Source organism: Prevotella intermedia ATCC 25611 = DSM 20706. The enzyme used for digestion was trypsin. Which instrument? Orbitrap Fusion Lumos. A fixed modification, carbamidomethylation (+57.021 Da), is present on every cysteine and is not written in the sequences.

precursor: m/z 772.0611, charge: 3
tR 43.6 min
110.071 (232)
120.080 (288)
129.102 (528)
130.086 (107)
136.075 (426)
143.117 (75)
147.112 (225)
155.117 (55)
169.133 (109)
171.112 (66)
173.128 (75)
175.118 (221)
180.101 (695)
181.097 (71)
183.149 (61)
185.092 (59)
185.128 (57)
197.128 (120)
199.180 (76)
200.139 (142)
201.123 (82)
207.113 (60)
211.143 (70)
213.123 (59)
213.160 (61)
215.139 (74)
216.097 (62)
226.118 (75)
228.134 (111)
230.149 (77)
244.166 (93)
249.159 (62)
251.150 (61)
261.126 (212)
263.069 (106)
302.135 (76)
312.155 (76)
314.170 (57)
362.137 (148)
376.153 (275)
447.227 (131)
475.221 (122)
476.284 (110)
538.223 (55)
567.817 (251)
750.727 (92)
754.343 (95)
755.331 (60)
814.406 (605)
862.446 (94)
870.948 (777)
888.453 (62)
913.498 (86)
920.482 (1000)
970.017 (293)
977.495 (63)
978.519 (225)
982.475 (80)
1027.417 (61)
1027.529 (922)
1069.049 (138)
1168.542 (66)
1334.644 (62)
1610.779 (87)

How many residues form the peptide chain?
Length: 19 residues.

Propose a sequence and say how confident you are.
  LM[Oxidation]DVVISQYDRPYIESLTR (99%)

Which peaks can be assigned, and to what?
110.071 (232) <unknown>
120.080 (288) <unknown>
129.102 (528) <unknown>
130.086 (107) <unknown>
136.075 (426) <immonium Y>
143.117 (75) <unknown>
147.112 (225) <unknown>
155.117 (55) <unknown>
169.133 (109) <unknown>
171.112 (66) <unknown>
173.128 (75) <int(IS-CO)>
175.118 (221) <y1>
180.101 (695) <unknown>
181.097 (71) <unknown>
183.149 (61) <unknown>
185.092 (59) <unknown>
185.128 (57) <unknown>
197.128 (120) <b2-CH4SO>
199.180 (76) <unknown>
200.139 (142) <unknown>
201.123 (82) <int(IS)>
207.113 (60) <unknown>
211.143 (70) <unknown>
213.123 (59) <unknown>
213.160 (61) <int(VI)>
215.139 (74) <int(LT)>
216.097 (62) <int(SQ)>
226.118 (75) <unknown>
228.134 (111) <unknown>
230.149 (77) <unknown>
244.166 (93) <unknown>
249.159 (62) <unknown>
251.150 (61) <unknown>
261.126 (212) <b2>
263.069 (106) <int(M[Oxidation]D)>
302.135 (76) <unknown>
312.155 (76) <b3-CH4SO>
314.170 (57) <int(DVV)>
362.137 (148) <int(M[Oxidation]DV)>
376.153 (275) <b3>
447.227 (131) <a4>
475.221 (122) <b4>
476.284 (110) <y4>
538.223 (55) <unknown>
567.817 (251) <y9++>
750.727 (92) <parent-CH4SO+++>
754.343 (95) <unknown>
755.331 (60) <unknown>
814.406 (605) <y13++>
862.446 (94) <unknown>
870.948 (777) <y14++>
888.453 (62) <unknown>
913.498 (86) <unknown>
920.482 (1000) <y15++>
970.017 (293) <y16++>
977.495 (63) <unknown>
978.519 (225) <y8>
982.475 (80) <unknown>
1027.417 (61) <unknown>
1027.529 (922) <y17++>
1069.049 (138) <unknown>
1168.542 (66) <unknown>
1334.644 (62) <unknown>
1610.779 (87) <y13-NH3>

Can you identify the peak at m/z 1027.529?
That's y17++ at m/z 1027.529, in other words the last 17 residues (DVVISQYDRPYIESLTR), charge 2+.

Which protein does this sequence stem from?
DNA replication and repair protein RecF (recF, A0A0S3UIG7), residues 148 to 166.

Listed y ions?
y1, y4, y8, y9, y13, y14, y15, y16 and y17.

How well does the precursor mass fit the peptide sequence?
The error is -2.6 ppm, given a calculated m/z of 772.0631.